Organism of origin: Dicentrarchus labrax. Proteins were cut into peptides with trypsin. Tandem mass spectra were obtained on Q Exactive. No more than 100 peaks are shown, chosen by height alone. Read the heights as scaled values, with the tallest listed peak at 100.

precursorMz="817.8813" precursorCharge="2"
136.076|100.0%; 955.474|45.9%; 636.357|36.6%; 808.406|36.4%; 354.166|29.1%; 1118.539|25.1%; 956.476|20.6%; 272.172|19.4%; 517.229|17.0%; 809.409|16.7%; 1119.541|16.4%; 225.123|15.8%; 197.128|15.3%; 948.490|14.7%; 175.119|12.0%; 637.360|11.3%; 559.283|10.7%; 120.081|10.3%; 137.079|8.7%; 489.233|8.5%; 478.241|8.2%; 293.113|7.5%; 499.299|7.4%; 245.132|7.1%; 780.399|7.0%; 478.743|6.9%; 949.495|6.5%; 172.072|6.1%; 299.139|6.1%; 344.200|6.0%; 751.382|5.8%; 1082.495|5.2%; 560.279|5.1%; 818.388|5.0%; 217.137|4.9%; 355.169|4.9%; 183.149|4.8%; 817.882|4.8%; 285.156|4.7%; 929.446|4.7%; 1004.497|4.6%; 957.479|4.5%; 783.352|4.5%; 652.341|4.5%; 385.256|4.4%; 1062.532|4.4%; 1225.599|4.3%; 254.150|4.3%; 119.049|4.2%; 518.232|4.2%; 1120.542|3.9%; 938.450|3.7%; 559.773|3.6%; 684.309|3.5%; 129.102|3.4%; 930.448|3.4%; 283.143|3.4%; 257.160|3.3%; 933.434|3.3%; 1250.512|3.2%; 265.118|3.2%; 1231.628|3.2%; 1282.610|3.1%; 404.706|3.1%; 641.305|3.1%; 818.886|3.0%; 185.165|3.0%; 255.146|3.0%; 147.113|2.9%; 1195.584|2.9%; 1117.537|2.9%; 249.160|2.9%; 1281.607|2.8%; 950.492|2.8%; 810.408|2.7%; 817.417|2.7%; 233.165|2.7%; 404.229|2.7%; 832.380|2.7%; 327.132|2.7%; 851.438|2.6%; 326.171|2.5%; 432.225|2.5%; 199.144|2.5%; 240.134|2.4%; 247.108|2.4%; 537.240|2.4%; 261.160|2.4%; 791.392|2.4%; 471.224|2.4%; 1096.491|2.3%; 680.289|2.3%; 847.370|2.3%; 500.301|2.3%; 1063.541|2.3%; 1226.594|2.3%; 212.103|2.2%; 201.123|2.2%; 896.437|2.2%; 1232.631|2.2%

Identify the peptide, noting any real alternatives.
(-17.03)-QIEYYFGDHNLPR, almost certain

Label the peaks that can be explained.
120.081 (imm. F) | 136.076 (imm. Y) | 137.079 (imm. Y isotope) | 175.119 (y1) | 197.128 (a2) | 225.123 (b2) | 255.146 (y2-NH3) | 265.118 (internal-EY-CO) | 272.172 (y2) | 293.113 (internal-EY) | 299.139 (internal-YY-CO) | 326.171 (a3) | 327.132 (internal-YY) | 354.166 (b3) | 355.169 (b3 isotope) | 385.256 (y3) | 404.706 (y7++) | 478.241 (y8++) | 478.743 (y8++ isotope) | 489.233 (a4) | 499.299 (y4) | 500.301 (y4 isotope) | 517.229 (b4) | 518.232 (b4 isotope) | 559.773 (y9++) | 636.357 (y5) | 637.360 (y5 isotope) | 641.305 (y10++) | 680.289 (b5) | 751.382 (y6) | 808.406 (y7) | 809.409 (y7 isotope) | 810.408 (y7 2nd isotope) | 817.882 (p++) | 818.388 (p++ isotope) | 818.886 (p++ 2nd isotope) | 938.450 (y8-NH3) | 955.474 (y8) | 956.476 (y8 isotope) | 957.479 (y8 2nd isotope) | 1118.539 (y9) | 1119.541 (y9 isotope) | 1120.542 (y9 2nd isotope) | 1250.512 (b10) | 1281.607 (y10) | 1282.610 (y10 isotope)

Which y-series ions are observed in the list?
y1, y2, y3, y4, y5, y6, y7, y8, y9 and y10.

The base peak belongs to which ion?
That peak, m/z 136.076, is imm. Y: the immonium ion of tyrosine.

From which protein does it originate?
Small RNA binding exonuclease protection factor La (ssb, A0A8C4IQ95), residues 18 to 30.

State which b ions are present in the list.
b2, b3, b4, b5 and b10.